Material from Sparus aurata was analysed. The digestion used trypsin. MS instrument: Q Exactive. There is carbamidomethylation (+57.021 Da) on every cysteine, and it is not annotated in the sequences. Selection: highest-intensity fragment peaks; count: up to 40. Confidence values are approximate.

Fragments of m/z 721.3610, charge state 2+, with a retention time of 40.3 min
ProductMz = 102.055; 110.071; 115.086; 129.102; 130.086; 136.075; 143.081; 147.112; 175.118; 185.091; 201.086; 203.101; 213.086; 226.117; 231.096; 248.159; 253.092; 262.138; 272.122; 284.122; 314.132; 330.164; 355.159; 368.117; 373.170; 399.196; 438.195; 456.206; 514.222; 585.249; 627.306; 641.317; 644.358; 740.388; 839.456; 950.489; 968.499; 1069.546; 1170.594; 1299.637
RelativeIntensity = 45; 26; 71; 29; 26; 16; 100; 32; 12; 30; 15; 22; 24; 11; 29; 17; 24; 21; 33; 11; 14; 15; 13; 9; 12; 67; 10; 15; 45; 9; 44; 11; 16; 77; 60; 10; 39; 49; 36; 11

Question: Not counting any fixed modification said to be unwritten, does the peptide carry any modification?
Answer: The answer is no.

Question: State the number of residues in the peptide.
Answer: 13 residues long.

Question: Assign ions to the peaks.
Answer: 102.055 [E immonium], 110.071 [H immonium], 115.086 [a2+], 129.102 [y1-H2O+], 130.086 [y1-NH3+], 143.081 [b2+], 147.112 [y1+], 185.091 [int(TT-H2O)], 201.086 [int(AE)], 203.101 [int(TT)], 213.086 [int(ET-H2O)], 231.096 [int(ET)], 253.092 [int(DH)], 262.138 [y2+], 272.122 [b3+], 330.164 [int(TEV)], 355.159 [b4-H2O+], 368.117 [int(DHD)], 373.170 [b4+], 399.196 [y3+], 456.206 [b5-H2O+], 514.222 [y4+], 585.249 [b6-H2O+], 627.306 [y5+], 641.317 [y11-H2O++], 740.388 [y6+], 839.456 [y7+], 950.489 [y8-H2O+], 968.499 [y8+], 1069.546 [y9+], 1170.594 [y10+], 1299.637 [y11+]

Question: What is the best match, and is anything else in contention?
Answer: AAETTEVLLDHDK, probability 99%

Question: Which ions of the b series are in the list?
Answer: b2, b3 and b4.

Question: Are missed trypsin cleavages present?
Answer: Count: 0.